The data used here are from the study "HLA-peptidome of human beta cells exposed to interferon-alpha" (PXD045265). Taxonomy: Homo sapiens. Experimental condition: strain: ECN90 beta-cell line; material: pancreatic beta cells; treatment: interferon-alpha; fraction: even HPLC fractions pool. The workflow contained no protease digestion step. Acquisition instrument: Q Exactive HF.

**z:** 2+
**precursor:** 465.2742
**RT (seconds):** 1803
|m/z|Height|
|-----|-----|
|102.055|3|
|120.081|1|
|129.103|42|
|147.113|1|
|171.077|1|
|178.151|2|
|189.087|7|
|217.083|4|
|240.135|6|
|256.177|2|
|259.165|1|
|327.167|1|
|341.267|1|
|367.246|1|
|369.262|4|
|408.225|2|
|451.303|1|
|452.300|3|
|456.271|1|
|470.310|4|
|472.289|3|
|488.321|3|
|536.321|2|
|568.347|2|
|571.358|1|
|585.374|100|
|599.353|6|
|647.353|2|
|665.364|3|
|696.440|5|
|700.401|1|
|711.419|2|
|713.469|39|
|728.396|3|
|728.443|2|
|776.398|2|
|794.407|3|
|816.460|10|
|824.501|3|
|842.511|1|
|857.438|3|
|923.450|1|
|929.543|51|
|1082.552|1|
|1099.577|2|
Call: SEKPLRSI (0.65); else SEKPRLLS (0.30)
Explained peaks under the best match:
* 488.321 = y4
* 585.374 = y5
* 713.469 = y6
* 842.511 = y7
* 217.083 = b2
* 711.419 = b6
* 470.310 = y4-H2O
* 568.347 = y5-NH3
* 696.440 = y6-NH3
* 824.501 = y7-H2O
* 327.167 = b3-H2O
* 189.087 = a2
* 456.271 = precursor-H2O(2+)
* 929.543 = precursor
* 367.246 = internal PLR
* 102.055 = E immonium
Likely also present: RVITEEEKNFK (3+, m/z 464.92): y1 147.113, b2 256.177, b3 369.262, y3 408.225, y4 536.321, b5 599.353, y5 665.364, b6 728.396, y6 794.407, b7 857.438, y7 923.450, b9 1099.577